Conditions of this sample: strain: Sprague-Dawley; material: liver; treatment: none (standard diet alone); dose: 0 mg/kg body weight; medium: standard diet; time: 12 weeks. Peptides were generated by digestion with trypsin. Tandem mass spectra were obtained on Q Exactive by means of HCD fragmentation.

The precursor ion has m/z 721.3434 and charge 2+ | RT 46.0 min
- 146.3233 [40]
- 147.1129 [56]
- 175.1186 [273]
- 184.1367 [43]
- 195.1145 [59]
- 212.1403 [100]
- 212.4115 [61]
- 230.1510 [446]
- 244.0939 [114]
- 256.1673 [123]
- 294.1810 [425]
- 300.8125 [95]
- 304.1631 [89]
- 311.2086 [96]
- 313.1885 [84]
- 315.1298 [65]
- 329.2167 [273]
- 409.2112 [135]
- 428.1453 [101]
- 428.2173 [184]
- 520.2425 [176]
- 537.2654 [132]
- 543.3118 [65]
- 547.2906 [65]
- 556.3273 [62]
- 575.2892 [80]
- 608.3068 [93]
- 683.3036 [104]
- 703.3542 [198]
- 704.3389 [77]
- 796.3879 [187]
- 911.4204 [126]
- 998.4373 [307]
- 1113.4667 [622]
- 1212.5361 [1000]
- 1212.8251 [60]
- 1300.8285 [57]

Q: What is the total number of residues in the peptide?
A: The peptide is 12 residues long.

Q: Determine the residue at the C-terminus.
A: Residue: arginine (R).

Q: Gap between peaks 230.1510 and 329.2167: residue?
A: Spacing 99.0657 -> valine (V), residue mass 99.0684.

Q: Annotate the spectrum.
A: {"y1 +R": 175.1186, "y2 +E": 304.1631, "y4 +SE": 520.2425, "y5 +Y": 683.3036, "y6 +L": 796.3879, "y7 +D": 911.4204, "y8 +S": 998.4373, "y9 +D": 1113.4667, "y10 +V": 1212.5361, "b2 +TK": 230.1510, "b3 +V": 329.2167, "b2-18": 212.1403, "b3-18": 311.2086}

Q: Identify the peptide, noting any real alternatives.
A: TKVDSDLYSEER (confidence 99%)

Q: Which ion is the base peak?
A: The ion at m/z 1212.5361 is y10, corresponding to the last 10 residues (VDSDLYSEER), charge 1+.

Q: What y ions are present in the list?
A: y1, y2, y4, y5, y6, y7, y8, y9 and y10.

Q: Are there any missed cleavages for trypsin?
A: Yes: after K2 (1 in all).

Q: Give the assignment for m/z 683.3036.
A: The ion y5 gives the peak at m/z 683.3036; it corresponds to the last 5 residues (YSEER), charge 1+.